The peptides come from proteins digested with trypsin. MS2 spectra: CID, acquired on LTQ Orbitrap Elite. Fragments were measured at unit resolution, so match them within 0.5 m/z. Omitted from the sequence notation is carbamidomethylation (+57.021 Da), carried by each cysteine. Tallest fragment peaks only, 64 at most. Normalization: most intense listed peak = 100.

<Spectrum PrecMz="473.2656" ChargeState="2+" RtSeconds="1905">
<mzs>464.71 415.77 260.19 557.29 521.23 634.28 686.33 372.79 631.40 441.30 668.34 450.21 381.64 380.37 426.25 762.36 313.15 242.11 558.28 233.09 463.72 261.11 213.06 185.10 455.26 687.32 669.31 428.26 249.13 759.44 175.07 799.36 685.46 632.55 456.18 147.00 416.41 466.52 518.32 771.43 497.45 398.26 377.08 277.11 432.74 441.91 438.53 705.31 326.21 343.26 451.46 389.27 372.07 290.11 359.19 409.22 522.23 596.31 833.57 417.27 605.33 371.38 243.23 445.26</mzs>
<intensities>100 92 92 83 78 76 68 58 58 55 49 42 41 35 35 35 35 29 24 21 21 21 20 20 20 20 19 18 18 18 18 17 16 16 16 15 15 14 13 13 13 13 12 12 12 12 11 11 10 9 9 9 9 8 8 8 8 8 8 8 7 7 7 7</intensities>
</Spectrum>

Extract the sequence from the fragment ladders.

The precursor at m/z 473.2656, charge 2+, has a neutral mass of 944.517 Da.

y-ion series, C-terminus onward, starting at 19.018 (water plus a proton):
y1 147.00: +127.98 = K/Q
y2 260.19: +113.19 = L/I
y3 389.27: +129.08 = E
y4 518.32: +129.05 = E
y5 631.40: +113.08 = L/I
y6 759.44: +128.04 = K/Q
From the final y ion to the full peptide (MH+): 186.08 = maybe W, or A + D, or E + G, or S + V; order not shown

b series, read from the N-terminus, starting from a proton (1.007):
b 428.26: +427.25 = a gap of unknown composition
b 557.29: +129.03 = E
b 686.33: +129.04 = E
b 799.36: +113.03 = L/I
What remains between the final b ion and the whole peptide (MH+, less water)? 128.15 = K/Q

From these steps alone: [186.08](K/Q)LEEL(K/Q). I and L are not distinguished.

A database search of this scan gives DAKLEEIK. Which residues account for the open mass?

The gap of 186.08 is DA, calculated 186.064.
Calculated mass 944.518 Da; observed 944.517 Da.

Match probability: 0.99
Fragment ions: y1 at 147.00, y2 at 260.19, y3 at 389.27, y4 at 518.32, y5 at 631.40, y6 at 759.44, y6²⁺ at 380.37, y7²⁺ at 415.77, b4 at 428.26, b5 at 557.29, b6 at 686.33, b7 at 799.36, y2-H2O at 242.11, b6-H2O at 668.34, b5 M+1 at 558.28, y5 M+1 at 632.55, b6 M+1 at 687.32